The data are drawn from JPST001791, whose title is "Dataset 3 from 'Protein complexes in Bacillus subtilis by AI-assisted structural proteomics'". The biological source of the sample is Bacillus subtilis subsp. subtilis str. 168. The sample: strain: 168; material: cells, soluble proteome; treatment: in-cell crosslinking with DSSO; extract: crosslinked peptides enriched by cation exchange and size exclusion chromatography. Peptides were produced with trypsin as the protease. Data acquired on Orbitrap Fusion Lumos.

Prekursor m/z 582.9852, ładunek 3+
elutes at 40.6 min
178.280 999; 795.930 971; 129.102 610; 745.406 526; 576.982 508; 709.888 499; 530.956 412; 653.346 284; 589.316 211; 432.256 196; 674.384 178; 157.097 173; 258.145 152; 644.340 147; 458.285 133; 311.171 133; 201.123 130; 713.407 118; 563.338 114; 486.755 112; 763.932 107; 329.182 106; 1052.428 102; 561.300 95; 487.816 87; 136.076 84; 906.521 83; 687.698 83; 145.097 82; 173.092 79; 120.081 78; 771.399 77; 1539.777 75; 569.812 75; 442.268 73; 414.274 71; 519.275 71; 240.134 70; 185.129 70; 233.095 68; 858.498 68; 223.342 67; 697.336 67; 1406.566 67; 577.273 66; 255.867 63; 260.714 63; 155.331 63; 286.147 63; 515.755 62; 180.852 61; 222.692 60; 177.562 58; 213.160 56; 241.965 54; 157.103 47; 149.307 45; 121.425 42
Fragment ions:
| m/z | ion |
|---|---|
| 432.256 | y4 |
| 561.300 | y5 +E |
| 674.384 | y6 +I |
| 458.285 | y8 2+ +IK |
| 589.316 | y10 2+ +M(ox)D |
| 653.346 | y11 2+ +Q |
| 709.888 | y12 2+ +L |
| 745.406 | y13 2+ +A |
| 795.930 | y14 2+ +T |
| 530.956 | y14 3+ |
| 157.097 | b2 +GV |
| 258.145 | b3 +T |
| 329.182 | b4 +A |
| 442.268 | b5 +L |
| 644.340 | y11-H2O 2+ |
| 713.407 | y13-CH4SO 2+ |
| 763.932 | y14-CH4SO 2+ |
| 240.134 | b3-H2O |
| 311.171 | b4-H2O |
| 129.102 | a2 |
| 414.274 | a5 |
| 576.982 | parent-H2O 3+ |
| 145.097 | internal-TA-CO |
| 173.092 | internal-TA |
| 185.129 | internal-AL |
| 201.123 | internal-VT |
Top candidate: GVTALQM(ox)DIKIEGLSR 0.99
Molecular formula: C74H131N21O25S
Error: -0.5 ppm
Intensity explained: 66%
Cleavages seen: 9 of 15
Source protein: Polyribonucleotide nucleotidyltransferase (pnp, P50849)
Location: 502-517
Protein's organism: Bacillus subtilis
Order taken from the database: G1-V2, M7-D8, I9-K10, G13-R16